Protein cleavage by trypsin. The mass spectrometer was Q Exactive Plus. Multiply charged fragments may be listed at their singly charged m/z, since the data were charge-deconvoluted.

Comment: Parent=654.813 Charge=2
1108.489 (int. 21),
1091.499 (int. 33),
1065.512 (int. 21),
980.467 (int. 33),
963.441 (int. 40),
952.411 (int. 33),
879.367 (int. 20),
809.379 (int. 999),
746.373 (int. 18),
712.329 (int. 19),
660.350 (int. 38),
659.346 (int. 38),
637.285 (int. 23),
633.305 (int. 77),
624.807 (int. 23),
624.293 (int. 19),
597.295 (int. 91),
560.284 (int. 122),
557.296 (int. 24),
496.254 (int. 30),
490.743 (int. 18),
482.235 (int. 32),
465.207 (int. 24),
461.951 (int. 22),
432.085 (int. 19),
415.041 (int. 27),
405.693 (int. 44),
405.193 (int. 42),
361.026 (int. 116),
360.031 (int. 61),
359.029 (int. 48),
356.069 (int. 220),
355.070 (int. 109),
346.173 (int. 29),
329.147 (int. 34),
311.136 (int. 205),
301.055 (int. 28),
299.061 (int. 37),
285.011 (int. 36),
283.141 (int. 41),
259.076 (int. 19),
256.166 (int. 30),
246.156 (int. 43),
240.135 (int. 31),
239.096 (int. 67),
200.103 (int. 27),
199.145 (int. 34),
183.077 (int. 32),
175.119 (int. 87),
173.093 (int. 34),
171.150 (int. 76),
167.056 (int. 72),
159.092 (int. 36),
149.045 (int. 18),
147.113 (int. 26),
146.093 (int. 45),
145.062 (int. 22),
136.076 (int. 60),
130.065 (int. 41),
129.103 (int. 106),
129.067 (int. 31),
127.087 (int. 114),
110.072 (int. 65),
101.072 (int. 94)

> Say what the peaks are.
101.072 -> immonium Q; 136.076 -> immonium Y; 173.093 -> a2; 175.119 -> y1; 183.077 -> b2-H2O; 200.103 -> int AQ; 311.136 -> b3-H2O; 329.147 -> b3; 405.193 -> y7(2+); 482.235 -> b4-H2O; 490.743 -> y8(2+); 496.254 -> y4; 597.295 -> b5; 712.329 -> b6; 809.379 -> y7; 963.441 -> y8-NH3; 980.467 -> y8; 1091.499 -> y9-NH3

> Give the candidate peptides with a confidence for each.
- EAQK(carb)PDTASYR (confidence 0.90)